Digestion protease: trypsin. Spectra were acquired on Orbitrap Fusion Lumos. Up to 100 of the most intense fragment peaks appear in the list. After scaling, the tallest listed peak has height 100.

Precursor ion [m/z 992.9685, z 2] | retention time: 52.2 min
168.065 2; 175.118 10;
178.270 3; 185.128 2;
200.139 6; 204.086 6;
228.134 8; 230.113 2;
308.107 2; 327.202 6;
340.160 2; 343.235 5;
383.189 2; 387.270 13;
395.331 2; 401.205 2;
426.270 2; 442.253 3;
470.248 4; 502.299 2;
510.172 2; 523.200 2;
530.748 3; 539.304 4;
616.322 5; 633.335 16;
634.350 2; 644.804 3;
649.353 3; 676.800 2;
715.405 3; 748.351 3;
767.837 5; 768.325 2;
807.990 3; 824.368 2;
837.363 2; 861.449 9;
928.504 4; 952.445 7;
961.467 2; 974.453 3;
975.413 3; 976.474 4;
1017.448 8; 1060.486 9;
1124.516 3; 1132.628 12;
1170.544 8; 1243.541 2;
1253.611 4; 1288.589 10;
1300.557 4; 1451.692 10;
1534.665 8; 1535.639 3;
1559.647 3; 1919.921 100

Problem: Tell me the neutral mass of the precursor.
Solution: 1983.922 Da. Working: subtract the proton mass 1.00728 from the m/z, then multiply by 2.

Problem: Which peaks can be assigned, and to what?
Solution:
- 175.118: y1 +R
- 387.270: y3 +LV
- 502.299: y4 +D
- 633.335: y5 +M
- 861.449: y7 +ID
- 976.474: y8 +D
- 1170.544: y10 +GH
- 470.248: b4
- 676.800: b12^2+
- 1451.692: y13-CH4SO
- 1060.486: b10-CH4SO
- 1534.665: b14-CH4SO
- 442.253: a4

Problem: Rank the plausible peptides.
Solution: GQQRPM[+15.9949]TGHDIDMDLVR
Est. probability: 0.99

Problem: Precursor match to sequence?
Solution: The calculated m/z comes out at 992.9700, for an error of -1.5 ppm.

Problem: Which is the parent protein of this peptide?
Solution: Uncharacterized protein (g.35895, A0A1B6EMD9, Cuerna arida), residues 377 to 393 (not unique: other genes encoding it, 4).

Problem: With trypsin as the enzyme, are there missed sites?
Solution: Zero.